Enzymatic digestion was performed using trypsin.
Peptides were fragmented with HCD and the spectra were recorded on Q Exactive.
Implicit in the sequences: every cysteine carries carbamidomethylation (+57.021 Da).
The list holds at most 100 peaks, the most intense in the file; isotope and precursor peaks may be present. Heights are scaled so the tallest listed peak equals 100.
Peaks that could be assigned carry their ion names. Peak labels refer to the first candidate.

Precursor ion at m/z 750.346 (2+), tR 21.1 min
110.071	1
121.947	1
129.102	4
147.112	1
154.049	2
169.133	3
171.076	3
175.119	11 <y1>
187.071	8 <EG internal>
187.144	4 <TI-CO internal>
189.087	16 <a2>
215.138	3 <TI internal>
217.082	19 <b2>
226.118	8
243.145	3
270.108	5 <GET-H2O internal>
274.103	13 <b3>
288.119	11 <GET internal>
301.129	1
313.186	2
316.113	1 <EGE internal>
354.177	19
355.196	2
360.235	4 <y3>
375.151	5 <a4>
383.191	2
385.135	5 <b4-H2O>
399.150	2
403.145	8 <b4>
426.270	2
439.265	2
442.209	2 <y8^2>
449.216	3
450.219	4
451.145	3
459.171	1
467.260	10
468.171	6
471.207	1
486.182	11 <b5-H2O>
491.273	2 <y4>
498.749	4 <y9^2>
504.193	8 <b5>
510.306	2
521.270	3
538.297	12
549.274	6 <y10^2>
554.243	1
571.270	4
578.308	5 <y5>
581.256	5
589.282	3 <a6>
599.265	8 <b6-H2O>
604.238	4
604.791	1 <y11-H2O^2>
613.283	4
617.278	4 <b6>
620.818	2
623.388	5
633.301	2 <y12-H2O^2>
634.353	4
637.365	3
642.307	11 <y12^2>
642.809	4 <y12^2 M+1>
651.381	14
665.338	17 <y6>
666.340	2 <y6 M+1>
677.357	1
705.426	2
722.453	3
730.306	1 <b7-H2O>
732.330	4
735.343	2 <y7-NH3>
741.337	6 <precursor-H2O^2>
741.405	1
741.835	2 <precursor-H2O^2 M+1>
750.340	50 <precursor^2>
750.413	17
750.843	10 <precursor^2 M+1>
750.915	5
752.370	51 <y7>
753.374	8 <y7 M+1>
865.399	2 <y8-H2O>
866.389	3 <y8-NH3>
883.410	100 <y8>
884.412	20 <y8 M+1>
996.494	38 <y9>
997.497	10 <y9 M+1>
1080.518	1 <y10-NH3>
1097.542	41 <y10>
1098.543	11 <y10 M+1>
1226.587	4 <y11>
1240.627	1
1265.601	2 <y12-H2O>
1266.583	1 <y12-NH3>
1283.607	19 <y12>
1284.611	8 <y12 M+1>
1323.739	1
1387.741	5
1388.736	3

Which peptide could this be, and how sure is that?
SEGETIMSSSMGKR (very strong)